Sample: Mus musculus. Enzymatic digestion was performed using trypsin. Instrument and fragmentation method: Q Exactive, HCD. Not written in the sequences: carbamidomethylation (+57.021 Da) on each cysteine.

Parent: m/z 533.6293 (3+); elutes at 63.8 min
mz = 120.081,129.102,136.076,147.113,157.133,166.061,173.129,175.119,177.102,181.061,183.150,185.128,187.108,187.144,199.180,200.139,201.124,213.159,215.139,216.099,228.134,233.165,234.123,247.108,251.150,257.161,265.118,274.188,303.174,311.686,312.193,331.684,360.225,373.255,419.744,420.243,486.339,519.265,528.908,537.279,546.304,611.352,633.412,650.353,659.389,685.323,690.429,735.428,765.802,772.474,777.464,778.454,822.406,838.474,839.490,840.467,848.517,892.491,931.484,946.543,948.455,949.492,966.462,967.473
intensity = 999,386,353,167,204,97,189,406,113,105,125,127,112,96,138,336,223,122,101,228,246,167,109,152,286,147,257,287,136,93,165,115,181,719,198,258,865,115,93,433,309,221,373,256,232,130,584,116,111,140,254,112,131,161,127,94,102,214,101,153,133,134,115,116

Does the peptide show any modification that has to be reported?
Nope.

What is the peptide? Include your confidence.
{"LHTANLGDSGFLVVR": "very high, 99%"}

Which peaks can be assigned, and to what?
120.081 → immonium F
175.119 → y1
200.139 → int(NL-CO)
213.159 → int(LV)
228.134 → int(NL)
251.150 → b2
257.161 → y2-NH3
274.188 → y2
360.225 → int(FLV)
373.255 → y3
486.339 → y4
519.265 → b5-H2O
537.279 → b5
633.412 → y5
650.353 → b6
690.429 → y6
777.464 → y7
822.406 → b8
892.491 → y8
948.455 → b10-H2O
966.462 → b10
967.473 → b10 iso1

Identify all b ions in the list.
b2, b5, b6, b8 and b10.

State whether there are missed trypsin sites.
Zero missed sites.

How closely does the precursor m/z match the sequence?
The mass error is +5.3 ppm, as the calculated m/z is 533.6265.

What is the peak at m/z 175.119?
The signal at m/z 175.119 is annotated y1: the last residue (R), charge 1+.